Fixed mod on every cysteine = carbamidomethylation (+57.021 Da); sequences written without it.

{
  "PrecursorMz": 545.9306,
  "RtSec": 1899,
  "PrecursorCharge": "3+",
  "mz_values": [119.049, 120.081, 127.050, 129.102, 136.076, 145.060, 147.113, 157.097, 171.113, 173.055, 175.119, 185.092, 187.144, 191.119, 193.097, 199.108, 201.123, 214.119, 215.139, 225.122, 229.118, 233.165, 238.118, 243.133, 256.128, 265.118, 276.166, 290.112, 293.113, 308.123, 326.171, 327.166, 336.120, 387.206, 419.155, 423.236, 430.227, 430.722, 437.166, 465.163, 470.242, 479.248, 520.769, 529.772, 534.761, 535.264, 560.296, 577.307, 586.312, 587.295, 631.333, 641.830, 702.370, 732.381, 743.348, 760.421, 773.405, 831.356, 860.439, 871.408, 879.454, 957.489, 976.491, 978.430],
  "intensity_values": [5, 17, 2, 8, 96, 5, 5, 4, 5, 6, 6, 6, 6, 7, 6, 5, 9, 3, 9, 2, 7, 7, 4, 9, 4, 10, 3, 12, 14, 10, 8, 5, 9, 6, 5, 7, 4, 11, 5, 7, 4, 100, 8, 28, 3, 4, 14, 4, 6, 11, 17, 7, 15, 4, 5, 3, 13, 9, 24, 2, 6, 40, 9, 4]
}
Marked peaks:
175.119 → y1 +R
276.166 → y2 +T
423.236 → y3 +F
560.296 → y4 +H
631.333 → y5 +A
702.370 → y6 +A
773.405 → y7 +A
387.206 → y7(2+)
860.439 → y8 +S
430.722 → y8(2+)
957.489 → y9 +P
479.248 → y9(2+)
529.772 → y10(2+) +T
586.312 → y11(2+) +L
173.055 → b2 +N(+0.98)G
336.120 → b3 +Y
465.163 → b4 +E
470.242 → y9-H2O(2+)
520.769 → y10-H2O(2+)
577.307 → y11-H2O(2+)
641.830 → y12-H2O(2+)
145.060 → a2
308.123 → a3
437.166 → a4
157.097 → int. PS-CO
171.113 → int. TP-CO
185.092 → int. PS
187.144 → int. LT-CO
199.108 → int. TP
214.119 → int. AAA
215.139 → int. LT
225.122 → int. EL-H2O
238.118 → int. PSA-H2O
243.133 → int. EL
256.128 → int. PSA
265.118 → int. YE-CO
293.113 → int. YE
327.166 → int. PSAA
535.264 → int. PSAAAH
120.081 → imm(F)
136.076 → imm(Y)
Proposed peptides:
#1 N(+0.98)GYELTPSAAAHFTR (0.98)
Modified residues: deamidation on N1 | Precursor mass error: +0.7 ppm | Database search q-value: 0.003 | Protein's organism: Nezara viridula | Order not shown by the fragments: N1-G2

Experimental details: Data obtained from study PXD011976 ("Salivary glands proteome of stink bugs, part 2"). The sample comes from Nezara viridula. Sample conditions: material: salivary glands; sex and stage: mature female; extract: soluble protein extract, trypsin digest. For digestion, trypsin was used. The instrument used was Q Exactive Plus.